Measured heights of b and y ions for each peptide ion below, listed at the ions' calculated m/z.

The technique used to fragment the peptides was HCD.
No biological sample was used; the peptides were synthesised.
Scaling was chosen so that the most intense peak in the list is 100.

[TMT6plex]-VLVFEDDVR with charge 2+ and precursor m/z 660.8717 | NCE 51
[274.187]=100 (y2);
[175.119]=83 (y1);
[329.239]=54 (b1);
[442.323]=42 (b2);
[541.391]=19 (b3);
[389.214]=6 (y3);
[688.460]=3 (b4);
[504.241]=1 (y4)

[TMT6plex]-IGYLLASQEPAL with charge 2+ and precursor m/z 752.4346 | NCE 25
[300.192]=100 (y3);
[1204.677]=53 (b9);
[860.544]=18 (b6);
[789.507]=14 (b5);
[676.423]=8 (b4);
[203.139]=7 (y2);
[947.576]=7 (b7);
[1075.635]=7 (b8);
[429.234]=5 (y4);
[563.339]=3 (b3);
[343.254]=2 (b1);
[644.325]=1 (y6)

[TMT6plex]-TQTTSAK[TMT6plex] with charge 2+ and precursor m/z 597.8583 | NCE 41
[376.276]=100 (y1);
[534.345]=88 (y3);
[736.440]=84 (y5);
[331.218]=80 (b1);
[635.393]=77 (y4);
[459.276]=69 (b2);
[447.313]=68 (y2);
[864.499]=56 (y6);
[560.324]=51 (b3);
[819.441]=43 (b6);
[748.404]=42 (b5);
[661.372]=33 (b4)

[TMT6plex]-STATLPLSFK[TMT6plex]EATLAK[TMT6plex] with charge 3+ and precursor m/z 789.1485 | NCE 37
[590.335]=100 (b4);
[703.419]=100 (b5);
[832.013]=91 (y11(2+));
[376.276]=61 (y1);
[447.313]=50 (y2);
[489.287]=43 (b3);
[317.202]=39 (b1);
[732.482]=38 (y5);
[661.445]=33 (y4);
[726.945]=31 (y9(2+));
[817.482]=31 (b11(2+));
[418.250]=30 (b2);
[560.397]=28 (y3);
[752.961]=27 (b10(2+));
[861.524]=26 (y6);
[609.895]=23 (y7(2+));
[683.429]=20 (y8(2+));
[903.524]=20 (b13(2+));
[853.000]=15 (b12(2+));
[888.555]=15 (y12(2+));
[939.079]=13 (y13(2+));
[960.066]=12 (b14(2+));
[913.556]=11 (b7);
[974.598]=11 (y14(2+));
[995.585]=11 (b15(2+));
[1663.019]=11 (y11);
[1025.122]=9 (y15(2+));
[1000.588]=7 (b8);
[1218.782]=6 (y7);
[1452.883]=6 (y9);
[800.472]=5 (b6);
[1504.914]=5 (b10);
[1365.851]=4 (y8);
[1147.656]=3 (b9);
[1565.967]=1 (y10)

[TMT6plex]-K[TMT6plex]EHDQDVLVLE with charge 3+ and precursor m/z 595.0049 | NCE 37
[606.325]=100 (b6(2+));
[655.859]=45 (b7(2+));
[712.401]=22 (b8(2+));
[484.782]=15 (b4(2+));
[261.145]=11 (y2);
[148.060]=10 (y1);
[548.811]=4 (b5(2+));
[427.268]=3 (b3(2+));
[761.935]=2 (b9(2+));
[358.739]=1 (b2(2+))

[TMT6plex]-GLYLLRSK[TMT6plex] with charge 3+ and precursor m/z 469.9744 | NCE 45
[400.276]=100 (b2);
[563.339]=98 (b3);
[463.308]=49 (y2);
[287.192]=38 (b1);
[676.423]=33 (b4);
[376.276]=24 (y1);
[789.507]=8 (b5);
[561.366]=6 (y7(2+));
[473.308]=4 (b6(2+));
[366.750]=3 (y4(2+));
[504.824]=3 (y6(2+));
[310.208]=2 (y3(2+));
[423.292]=2 (y5(2+));
[619.409]=2 (y3)

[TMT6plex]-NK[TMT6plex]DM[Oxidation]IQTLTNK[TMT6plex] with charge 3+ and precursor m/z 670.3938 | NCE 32
[408.753]=100 (b3(2+));
[591.366]=58 (y3);
[602.842]=43 (b6(2+));
[805.498]=38 (y5);
[704.450]=29 (y4);
[653.365]=28 (b7(2+));
[376.276]=26 (y1);
[490.319]=25 (y2);
[538.812]=20 (b5(2+));
[709.908]=20 (b8(2+));
[933.557]=18 (y6);
[482.270]=17 (b4(2+));
[760.431]=9 (b9(2+));
[1193.676]=9 (y8);
[816.498]=5 (b3);
[1046.641]=5 (y7);
[351.239]=4 (b2(2+));
[344.213]=3 (b1);
[467.282]=2 (y6(2+))

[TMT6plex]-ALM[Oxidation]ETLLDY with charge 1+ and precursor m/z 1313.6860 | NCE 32
[414.291]=100 (b2);
[904.501]=96 (b6);
[791.417]=89 (b5);
[301.207]=70 (b1);
[1132.612]=68 (b8);
[1017.585]=57 (b7);
[690.369]=55 (b4);
[561.327]=30 (b3);
[297.108]=2 (y2)

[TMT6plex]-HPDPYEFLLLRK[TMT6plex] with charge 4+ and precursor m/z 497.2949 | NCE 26
[290.158]=100 (b3(2+));
[704.432]=83 (y9(2+));
[469.957]=62 (y9(3+));
[367.229]=42 (b1);
[579.309]=28 (b3);
[540.650]=23 (y11(3+));
[574.374]=23 (y7(2+));
[655.905]=16 (y8(2+));
[509.852]=11 (y6(2+));
[338.684]=6 (b4(2+));
[761.945]=5 (y10(2+));
[420.216]=3 (b5(2+));
[484.737]=3 (b6(2+));
[184.118]=2 (b1(2+));
[379.776]=2 (y4(2+));
[436.318]=2 (y5(2+));
[464.282]=1 (b2);
[558.272]=1 (b7(2+))

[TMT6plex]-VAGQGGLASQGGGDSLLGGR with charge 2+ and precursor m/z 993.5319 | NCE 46
[329.239]=100 (b1);
[602.362]=93 (y6);
[699.399]=60 (b6);
[400.276]=52 (b2);
[175.119]=44 (y1);
[457.297]=34 (b3);
[585.356]=28 (b4);
[812.483]=26 (b7);
[289.162]=22 (y3);
[642.377]=22 (b5);
[883.520]=14 (b8);
[402.246]=13 (y4);
[515.330]=10 (y5);
[888.453]=10 (y10);
[232.140]=8 (y2);
[970.552]=7 (b9);
[831.432]=6 (y9);
[1103.544]=5 (y12);
[717.389]=3 (y7);
[1174.581]=3 (y13)

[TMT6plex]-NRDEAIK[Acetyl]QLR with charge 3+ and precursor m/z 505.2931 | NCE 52
[175.119]=100 (y1);
[372.696]=70 (b4(2+));
[308.174]=49 (b3(2+));
[586.367]=31 (y4);
[344.213]=30 (b1);
[408.214]=25 (b5(2+));
[416.262]=25 (y3);
[288.203]=20 (y2);
[744.384]=18 (b4);
[464.756]=12 (b6(2+));
[250.661]=11 (b2(2+));
[815.421]=11 (b5);
[699.451]=9 (y5);
[615.341]=8 (b3);
[500.314]=5 (b2);
[899.531]=5 (y7);
[928.505]=5 (b6);
[1014.558]=4 (y8)

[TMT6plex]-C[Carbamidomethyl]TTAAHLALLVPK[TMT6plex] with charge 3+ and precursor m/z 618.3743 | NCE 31
[473.328]=100 (y2);
[528.279]=94 (b8(2+));
[584.821]=72 (b9(2+));
[436.218]=61 (b6(2+));
[492.760]=46 (b7(2+));
[734.370]=25 (b5);
[572.397]=23 (y3);
[641.363]=19 (b10(2+));
[685.481]=16 (y4);
[376.276]=13 (y1);
[798.565]=11 (y5);
[869.602]=11 (y6);
[663.333]=4 (b4);
[690.897]=4 (b11(2+));
[871.429]=4 (b6);
[982.686]=2 (y7);
[237.168]=1 (y2(2+))

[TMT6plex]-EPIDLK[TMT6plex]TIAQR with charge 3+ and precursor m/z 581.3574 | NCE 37
[692.430]=100 (y10(2+));
[529.848]=83 (y7(2+));
[684.377]=58 (b4);
[359.213]=52 (b1);
[784.477]=29 (b10(2+));
[628.387]=28 (b7(2+));
[175.119]=26 (y1);
[577.863]=23 (b6(2+));
[684.929]=21 (b8(2+));
[720.447]=20 (b9(2+));
[587.361]=9 (y8(2+));
[588.346]=9 (y5);
[456.266]=6 (b2);
[569.350]=6 (b3);
[487.299]=5 (y4);
[374.215]=4 (y3);
[797.461]=4 (b5);
[1173.715]=4 (y8);
[473.306]=3 (y6(2+));
[643.903]=3 (y9(2+));
[945.604]=3 (y6);
[1383.852]=3 (y10);
[303.178]=2 (y2);
[1058.688]=2 (y7);
[1286.799]=1 (y9)

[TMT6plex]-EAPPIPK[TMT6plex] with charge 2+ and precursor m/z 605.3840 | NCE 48
[473.328]=100 (y2);
[359.213]=76 (b1);
[430.250]=37 (b2);
[376.276]=18 (y1);
[527.303]=17 (b3);
[683.465]=4 (y4);
[780.518]=4 (y5);
[586.413]=3 (y3);
[624.355]=2 (b4);
[737.440]=1 (b5)